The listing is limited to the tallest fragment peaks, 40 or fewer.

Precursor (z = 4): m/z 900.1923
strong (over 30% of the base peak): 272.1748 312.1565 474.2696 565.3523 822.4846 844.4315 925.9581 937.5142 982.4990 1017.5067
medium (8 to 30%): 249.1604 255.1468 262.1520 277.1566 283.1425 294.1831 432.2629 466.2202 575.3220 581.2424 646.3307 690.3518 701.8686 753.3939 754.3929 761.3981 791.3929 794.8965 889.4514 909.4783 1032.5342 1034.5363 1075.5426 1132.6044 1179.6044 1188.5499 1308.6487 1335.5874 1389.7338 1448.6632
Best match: LPTYPVDETDGM[Oxidation]IWIYVADDRGHN[Deamidated]GSLPPVPR [90%]
Modifications: oxidation on M12 and deamidation on N24
Chemical formula: C161H241N41O51S
Theoretical neutral mass: 3596.7246 Da
Mass error: +4.3 ppm
Share of listed intensity explained: 57%
Bond coverage: 12 of 31
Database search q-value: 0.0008
Precursor neutral mass: 3596.740 Da
Stretches of unproven order: L1-G11, A18-D19, D20-H23, G25-L27, P28-V30, P31-R32
Explained peaks: IY-CO internal (249.1604) | y2-NH3 (255.1468) | y2 (272.1748) | IY internal (277.1566) | b3-H2O (294.1831) | PVD internal (312.1565) | DRGH internal (466.2202) | y5 (565.3523) | y13²⁺ (701.8686) | y15²⁺ (794.8965) | y8 (822.4846) | y16²⁺ (844.4315) | y17²⁺ (925.9581) | y9 (937.5142) | y18²⁺ (982.4990) | y19²⁺ (1075.5426) | b11 (1188.5499) | b12 (1335.5874) | b13 (1448.6632)

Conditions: Sample source (organism): Nitrospira moscoviensis. Sample details: strain: M-1; genome: NZ_CP011801.1; material: cells; medium: NOB mineral salts medium with nitrite; setting: membrane bioreactor, steady state; extract: membrane protein fraction (DDM solubilised). For digestion, trypsin was used. What were the spectra measured on? Q Exactive.